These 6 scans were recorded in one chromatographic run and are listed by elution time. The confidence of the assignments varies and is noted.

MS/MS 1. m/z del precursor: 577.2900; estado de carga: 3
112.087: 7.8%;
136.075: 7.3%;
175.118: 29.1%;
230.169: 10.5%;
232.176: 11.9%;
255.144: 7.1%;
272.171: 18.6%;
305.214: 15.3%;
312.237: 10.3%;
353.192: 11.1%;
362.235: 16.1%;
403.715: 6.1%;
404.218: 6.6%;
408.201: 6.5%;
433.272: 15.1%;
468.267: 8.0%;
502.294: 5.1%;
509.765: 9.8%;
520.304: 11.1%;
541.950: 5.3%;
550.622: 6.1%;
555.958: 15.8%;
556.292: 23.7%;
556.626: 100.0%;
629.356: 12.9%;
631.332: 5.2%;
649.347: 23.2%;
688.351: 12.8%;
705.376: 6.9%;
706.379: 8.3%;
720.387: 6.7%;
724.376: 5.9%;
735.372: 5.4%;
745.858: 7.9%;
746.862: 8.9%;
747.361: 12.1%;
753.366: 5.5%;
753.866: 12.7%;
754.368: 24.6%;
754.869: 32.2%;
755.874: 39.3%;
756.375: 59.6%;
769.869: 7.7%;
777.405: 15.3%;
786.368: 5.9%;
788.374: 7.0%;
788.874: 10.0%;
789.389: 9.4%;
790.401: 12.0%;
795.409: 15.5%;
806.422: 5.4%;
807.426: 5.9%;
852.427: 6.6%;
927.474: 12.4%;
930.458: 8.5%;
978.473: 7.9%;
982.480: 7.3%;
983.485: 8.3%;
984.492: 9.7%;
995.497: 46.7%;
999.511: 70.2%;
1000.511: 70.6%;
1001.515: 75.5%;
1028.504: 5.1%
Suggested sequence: [+304.2071]-GASQ[+0.9840]AGM[+15.9949]TGYGRPR
Est. probability: 0.99
Formula: C65[13C]7H117N21[15N]2O24S
Calculated mass: 1728.8538 Da
Source protein: Transgelin (TAGLN, Q01995)
Organism: Homo sapiens
Neutral mass: 1728.848 Da
Peak labels:
| m/z | ion |
|---|---|
| 175.12 | y1 |
| 272.17 | y2 |
| 705.38 | y6 |
| 353.19 | y6^2 |
| 806.42 | y7 |
| 403.72 | y7^2 |
| 362.24 | b1 |
| 433.27 | b2 |
| 520.30 | b3 |
| 649.35 | b4 |
| 720.39 | b5 |
| 777.41 | b6 |
| 255.14 | y2-NH3 |
| 468.27 | y4-NH3 |
| 688.35 | y6-NH3 |
| 502.29 | b3-H2O |
| 631.33 | b4-H2O |
| 769.87 | b13-NH3^2 |
| 555.96 | precursor-CH4SO^3 |
| 112.09 | R-NH3 immonium |
| 136.08 | Y immonium |
| 305.21 | tag ion |
| 556.29 | precursor-CH4SO^3 isotope |

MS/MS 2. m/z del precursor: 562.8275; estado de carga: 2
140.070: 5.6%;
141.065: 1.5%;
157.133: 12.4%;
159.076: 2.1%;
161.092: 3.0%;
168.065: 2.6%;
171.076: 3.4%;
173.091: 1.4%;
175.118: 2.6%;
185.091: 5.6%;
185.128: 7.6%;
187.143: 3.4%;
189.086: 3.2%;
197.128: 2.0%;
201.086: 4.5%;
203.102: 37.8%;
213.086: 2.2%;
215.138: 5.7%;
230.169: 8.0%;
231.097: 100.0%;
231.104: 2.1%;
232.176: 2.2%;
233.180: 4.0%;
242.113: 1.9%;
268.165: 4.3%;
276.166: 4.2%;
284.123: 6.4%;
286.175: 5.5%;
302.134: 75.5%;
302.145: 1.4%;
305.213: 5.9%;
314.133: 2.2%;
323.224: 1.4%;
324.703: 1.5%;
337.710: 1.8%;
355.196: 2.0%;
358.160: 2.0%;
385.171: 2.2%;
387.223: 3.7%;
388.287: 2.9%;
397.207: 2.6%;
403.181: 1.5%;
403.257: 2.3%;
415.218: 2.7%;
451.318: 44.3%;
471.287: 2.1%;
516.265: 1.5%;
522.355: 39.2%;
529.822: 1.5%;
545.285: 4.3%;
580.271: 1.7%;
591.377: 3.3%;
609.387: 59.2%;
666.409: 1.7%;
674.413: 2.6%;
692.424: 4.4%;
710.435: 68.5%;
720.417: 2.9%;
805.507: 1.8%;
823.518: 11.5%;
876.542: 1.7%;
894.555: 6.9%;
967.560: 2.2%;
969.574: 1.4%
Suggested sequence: TEALTSAK[+304.2071]
Est. probability: 0.99
Formula: C42[13C]7H86N10[15N]2O17
Calculated mass: 1123.6409 Da
Neutral mass: 1123.640 Da
Peak labels:
| m/z | ion |
|---|---|
| 451.32 | y1 |
| 522.36 | y2 |
| 609.39 | y3 |
| 710.44 | y4 |
| 823.52 | y5 |
| 894.56 | y6 |
| 231.10 | b2 |
| 302.13 | b3 |
| 415.22 | b4 |
| 516.27 | b5 |
| 591.38 | y3-H2O |
| 692.42 | y4-H2O |
| 805.51 | y5-H2O |
| 403.26 | y5-H2O^2 |
| 876.54 | y6-H2O |
| 213.09 | b2-H2O |
| 284.12 | b3-H2O |
| 397.21 | b4-H2O |
| 203.10 | a2 |
| 387.22 | a4 |
| 141.07 | internal SA-H2O |
| 157.13 | internal AL-CO |
| 159.08 | internal SA |
| 161.09 | internal TS-CO |
| 171.08 | internal TS-H2O |
| 173.09 | internal EA-CO |
| 185.13 | internal AL |
| 187.14 | internal LT-CO |
| 189.09 | internal TS |
| 197.13 | internal LT-H2O |
| 201.09 | internal EA |
| 215.14 | internal LT |
| 268.17 | internal ALT-H2O |
| 286.18 | internal ALT |
| 305.21 | tag ion |

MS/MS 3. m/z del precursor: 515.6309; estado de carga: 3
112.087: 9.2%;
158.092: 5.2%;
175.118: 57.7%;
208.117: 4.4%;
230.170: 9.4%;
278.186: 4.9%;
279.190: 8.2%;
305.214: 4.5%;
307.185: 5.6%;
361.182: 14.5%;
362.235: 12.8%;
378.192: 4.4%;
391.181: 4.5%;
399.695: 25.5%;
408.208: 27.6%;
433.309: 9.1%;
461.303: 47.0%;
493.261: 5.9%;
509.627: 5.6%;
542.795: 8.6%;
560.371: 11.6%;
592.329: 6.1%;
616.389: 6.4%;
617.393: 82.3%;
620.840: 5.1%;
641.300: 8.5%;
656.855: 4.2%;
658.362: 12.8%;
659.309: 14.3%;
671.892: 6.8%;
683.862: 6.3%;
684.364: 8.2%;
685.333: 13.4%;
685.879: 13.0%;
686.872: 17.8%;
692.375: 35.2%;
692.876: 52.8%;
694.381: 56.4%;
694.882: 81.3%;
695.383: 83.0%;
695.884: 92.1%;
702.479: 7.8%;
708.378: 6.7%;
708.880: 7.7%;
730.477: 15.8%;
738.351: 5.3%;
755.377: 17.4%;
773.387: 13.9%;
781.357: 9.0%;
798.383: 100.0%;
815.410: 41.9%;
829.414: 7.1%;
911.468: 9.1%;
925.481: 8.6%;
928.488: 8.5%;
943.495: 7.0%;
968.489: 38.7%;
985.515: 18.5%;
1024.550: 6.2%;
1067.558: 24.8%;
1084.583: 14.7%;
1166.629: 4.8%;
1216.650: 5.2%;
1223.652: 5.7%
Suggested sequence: [+304.2071]-GVVGLP[+15.9949]GQRGER
Est. probability: 0.75
Neutral mass: 1543.871 Da
Peak labels:
| m/z | ion |
|---|---|
| 175.12 | y1 |
| 361.18 | y3 |
| 815.41 | y7 |
| 408.21 | y7^2 |
| 928.49 | y8 |
| 985.52 | y9 |
| 493.26 | y9^2 |
| 1084.58 | y10 |
| 542.80 | y10^2 |
| 592.33 | y11^2 |
| 362.24 | b1 |
| 461.30 | b2 |
| 560.37 | b3 |
| 617.39 | b4 |
| 730.48 | b5 |
| 158.09 | y1-NH3 |
| 685.33 | y6-NH3 |
| 798.38 | y7-NH3 |
| 399.70 | y7-NH3^2 |
| 911.47 | y8-NH3 |
| 968.49 | y9-NH3 |
| 1067.56 | y10-NH3 |
| 1166.63 | y11-NH3 |
| 433.31 | a2 |
| 702.48 | a5 |
| 509.63 | precursor-H2O^3 |
| 641.30 | internal P[+15.9949]GQRGE |
| 112.09 | R-NH3 immonium |
| 305.21 | tag ion |

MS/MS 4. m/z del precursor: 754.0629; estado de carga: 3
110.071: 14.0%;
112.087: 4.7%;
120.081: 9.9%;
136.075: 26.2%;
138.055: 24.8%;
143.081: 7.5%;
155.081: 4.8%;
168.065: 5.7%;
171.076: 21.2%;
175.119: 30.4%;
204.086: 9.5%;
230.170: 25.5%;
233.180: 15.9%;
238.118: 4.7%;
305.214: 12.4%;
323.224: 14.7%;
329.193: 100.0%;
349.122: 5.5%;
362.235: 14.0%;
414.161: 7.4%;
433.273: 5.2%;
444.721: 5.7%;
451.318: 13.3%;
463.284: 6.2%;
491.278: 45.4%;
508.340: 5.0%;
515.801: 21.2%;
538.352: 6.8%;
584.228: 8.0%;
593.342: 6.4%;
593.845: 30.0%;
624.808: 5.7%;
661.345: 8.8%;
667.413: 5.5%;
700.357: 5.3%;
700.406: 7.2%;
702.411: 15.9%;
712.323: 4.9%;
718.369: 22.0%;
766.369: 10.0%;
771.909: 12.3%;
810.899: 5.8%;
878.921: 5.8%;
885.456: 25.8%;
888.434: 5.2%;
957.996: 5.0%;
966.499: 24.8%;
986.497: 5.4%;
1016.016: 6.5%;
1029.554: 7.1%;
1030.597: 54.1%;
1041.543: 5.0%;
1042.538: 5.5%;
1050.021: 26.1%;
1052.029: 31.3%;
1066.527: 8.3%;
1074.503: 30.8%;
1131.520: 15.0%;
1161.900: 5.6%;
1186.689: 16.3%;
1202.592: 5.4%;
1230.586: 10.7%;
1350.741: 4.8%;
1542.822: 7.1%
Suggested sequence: [+304.2071]-GEP[+15.9949]GGP[+15.9949]GADGVPGK[+304.2071]DGPR
Est. probability: 0.75
Neutral mass: 2259.167 Da
Peak labels:
| m/z | ion |
|---|---|
| 175.12 | y1 |
| 329.19 | y3 |
| 1030.60 | y7 |
| 515.80 | y7^2 |
| 1186.69 | y9 |
| 593.85 | y9^2 |
| 1542.82 | y13 |
| 771.91 | y13^2 |
| 885.46 | y16^2 |
| 362.24 | b1 |
| 491.28 | b2 |
| 661.35 | b4 |
| 718.37 | b5 |
| 888.43 | b7 |
| 1074.50 | b9 |
| 1131.52 | b10 |
| 1230.59 | b11 |
| 966.50 | b15^2 |
| 700.36 | b5-H2O |
| 958.00 | b15-NH3^2 |
| 986.50 | b16-NH3^2 |
| 463.28 | a2 |
| 1202.59 | a11 |
| 143.08 | internal P[+15.9949]G-CO |
| 155.08 | internal PG |
| 171.08 | internal P[+15.9949]G |
| 414.16 | internal P[+15.9949]GADG |
| 702.41 | internal PGK[+304.2071]D |
| 112.09 | R-NH3 immonium |
| 305.21 | tag ion |

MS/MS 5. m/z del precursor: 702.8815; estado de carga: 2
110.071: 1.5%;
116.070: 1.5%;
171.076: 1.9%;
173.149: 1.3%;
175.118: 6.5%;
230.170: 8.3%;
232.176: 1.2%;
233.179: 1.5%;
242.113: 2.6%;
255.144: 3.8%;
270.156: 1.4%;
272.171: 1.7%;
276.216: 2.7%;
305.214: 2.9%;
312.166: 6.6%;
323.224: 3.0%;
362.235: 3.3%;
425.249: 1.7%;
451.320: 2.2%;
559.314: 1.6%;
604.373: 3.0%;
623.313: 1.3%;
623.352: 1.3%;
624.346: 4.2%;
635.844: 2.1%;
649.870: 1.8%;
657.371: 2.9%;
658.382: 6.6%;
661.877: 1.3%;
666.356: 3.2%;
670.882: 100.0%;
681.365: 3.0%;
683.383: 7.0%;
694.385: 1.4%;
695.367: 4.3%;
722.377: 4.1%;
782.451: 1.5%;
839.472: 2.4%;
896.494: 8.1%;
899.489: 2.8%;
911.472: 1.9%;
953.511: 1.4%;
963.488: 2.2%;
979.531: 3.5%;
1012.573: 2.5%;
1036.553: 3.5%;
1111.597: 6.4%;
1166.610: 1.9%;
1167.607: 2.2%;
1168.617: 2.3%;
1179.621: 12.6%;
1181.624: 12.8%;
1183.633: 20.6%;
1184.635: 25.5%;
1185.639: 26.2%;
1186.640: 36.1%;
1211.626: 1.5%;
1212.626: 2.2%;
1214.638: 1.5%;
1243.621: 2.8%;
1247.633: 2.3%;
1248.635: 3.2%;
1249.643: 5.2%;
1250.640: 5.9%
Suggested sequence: [+304.2071]-GM[+15.9949]GGVP[+15.9949]GALGPR
Est. probability: 0.40
Neutral mass: 1403.748 Da
Peak labels:
| m/z | ion |
|---|---|
| 175.12 | y1 |
| 272.17 | y2 |
| 683.38 | y7 |
| 782.45 | y8 |
| 839.47 | y9 |
| 896.49 | y10 |
| 362.24 | b1 |
| 623.31 | b4 |
| 722.38 | b5 |
| 963.49 | b8 |
| 255.14 | y2-NH3 |
| 312.17 | y3-NH3 |
| 425.25 | y4-NH3 |
| 666.36 | y7-NH3 |
| 979.53 | y11-CH4SO |
| 559.31 | b4-CH4SO |
| 658.38 | b5-CH4SO |
| 899.49 | b8-CH4SO |
| 1012.57 | b9-CH4SO |
| 1212.63 | b11-H2O |
| 694.39 | a5 |
| 670.88 | precursor-CH4SO^2 |
| 305.21 | tag ion |

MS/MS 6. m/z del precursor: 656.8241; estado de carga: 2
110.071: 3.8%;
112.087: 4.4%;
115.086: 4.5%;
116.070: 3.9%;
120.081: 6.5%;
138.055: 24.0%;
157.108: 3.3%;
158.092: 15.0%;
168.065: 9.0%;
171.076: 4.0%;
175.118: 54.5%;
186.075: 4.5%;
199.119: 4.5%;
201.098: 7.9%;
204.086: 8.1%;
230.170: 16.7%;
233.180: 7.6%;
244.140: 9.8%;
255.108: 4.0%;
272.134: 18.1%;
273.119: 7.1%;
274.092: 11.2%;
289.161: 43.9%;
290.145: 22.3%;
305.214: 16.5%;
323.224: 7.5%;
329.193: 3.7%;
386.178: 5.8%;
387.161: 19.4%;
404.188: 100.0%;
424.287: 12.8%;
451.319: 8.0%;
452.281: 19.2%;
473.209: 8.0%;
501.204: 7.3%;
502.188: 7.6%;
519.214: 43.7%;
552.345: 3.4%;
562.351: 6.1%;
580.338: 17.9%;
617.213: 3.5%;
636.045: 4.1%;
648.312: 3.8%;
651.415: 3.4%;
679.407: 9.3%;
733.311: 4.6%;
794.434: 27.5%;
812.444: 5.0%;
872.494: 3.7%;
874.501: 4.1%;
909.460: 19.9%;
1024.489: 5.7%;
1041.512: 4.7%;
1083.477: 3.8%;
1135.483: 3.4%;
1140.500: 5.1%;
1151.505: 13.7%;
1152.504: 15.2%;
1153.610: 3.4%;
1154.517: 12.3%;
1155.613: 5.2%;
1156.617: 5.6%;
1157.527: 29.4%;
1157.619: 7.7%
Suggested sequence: [+304.2071]-FQVDN[+0.9840]N[+0.9840]NR
Est. probability: 0.85
Could also be: [+304.2071]-FQVDN[+0.9840]NN[+0.9840]R (confidence 0.15)
These differ only in where the modification sits.
Formula: C49[13C]7H86N14[15N]2O20
Calculated mass: 1311.6380 Da
Source protein: Alpha-2-macroglobulin (A2M, P01023)
Organism: Homo sapiens
Neutral mass: 1311.634 Da
Peak labels, assuming the first:
| m/z | ion |
|---|---|
| 175.12 | y1 |
| 289.16 | y2 |
| 404.19 | y3 |
| 519.21 | y4 |
| 733.31 | y6 |
| 452.28 | b1 |
| 580.34 | b2 |
| 679.41 | b3 |
| 794.43 | b4 |
| 909.46 | b5 |
| 1024.49 | b6 |
| 157.11 | y1-H2O |
| 158.09 | y1-NH3 |
| 272.13 | y2-NH3 |
| 386.18 | y3-H2O |
| 387.16 | y3-NH3 |
| 501.20 | y4-H2O |
| 502.19 | y4-NH3 |
| 617.21 | y5-NH3 |
| 424.29 | a1 |
| 552.35 | a2 |
| 651.42 | a3 |
| 648.31 | precursor-NH3^2 |
| 112.09 | R-NH3 immonium |
| 120.08 | F immonium |
| 305.21 | tag ion |

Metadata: In terms of species, the sample is from Homo sapiens. Proteins were proteolysed with trypsin. The peptide ions were fragmented by HCD; the mass spectrometer was Orbitrap Exploris 480.